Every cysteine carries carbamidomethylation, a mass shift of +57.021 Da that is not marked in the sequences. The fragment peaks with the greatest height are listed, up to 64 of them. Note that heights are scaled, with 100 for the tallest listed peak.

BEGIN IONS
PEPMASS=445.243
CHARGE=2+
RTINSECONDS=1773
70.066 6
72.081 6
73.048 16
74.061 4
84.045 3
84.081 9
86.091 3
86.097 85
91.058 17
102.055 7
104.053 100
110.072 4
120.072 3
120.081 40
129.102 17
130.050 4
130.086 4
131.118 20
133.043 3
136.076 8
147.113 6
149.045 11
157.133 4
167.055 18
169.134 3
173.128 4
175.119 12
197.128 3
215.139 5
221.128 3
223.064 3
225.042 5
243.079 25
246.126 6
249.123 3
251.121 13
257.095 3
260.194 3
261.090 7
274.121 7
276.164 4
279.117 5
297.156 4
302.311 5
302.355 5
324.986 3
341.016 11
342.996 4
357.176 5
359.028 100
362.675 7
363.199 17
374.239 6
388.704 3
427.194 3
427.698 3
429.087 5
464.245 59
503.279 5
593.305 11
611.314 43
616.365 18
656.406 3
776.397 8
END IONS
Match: LCLENLK
Assignment confidence: very high
Monoisotopic mass: 888.4739 Da
Explained intensity: 23%
Backbone bonds with an ion: 6 of 6
From protein: Translation initiation inhibitor (QR46_3477, A0A132NR49)
Position in protein: 48-54
Taxon: Giardia duodenalis
Order taken from the database: none
Ions assigned:
mz,ion
84.045,Imm-E-H2O
84.081,Imm-K-NH3
86.097,Imm-L/I
102.055,Imm-E
129.102,y1-H2O+
130.086,y1-NH3+
133.043,Imm-C(cam)
147.113,y1+
246.126,a2+
260.194,y2+
274.121,b2+
374.239,y3+
388.704,y6++
503.279,y4+
616.365,y5+
776.397,y6+

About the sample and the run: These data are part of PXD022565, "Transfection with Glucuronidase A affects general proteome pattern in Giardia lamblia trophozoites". The sample was prepared from Giardia duodenalis assemblage B. Sample conditions: strain: WBC6; material: trophozoites; genotype: wild type (untransfected); medium: modified TYI-S-33. The digest was prepared with trypsin. Precursors were fragmented using HCD; instrument: Q Exactive HF.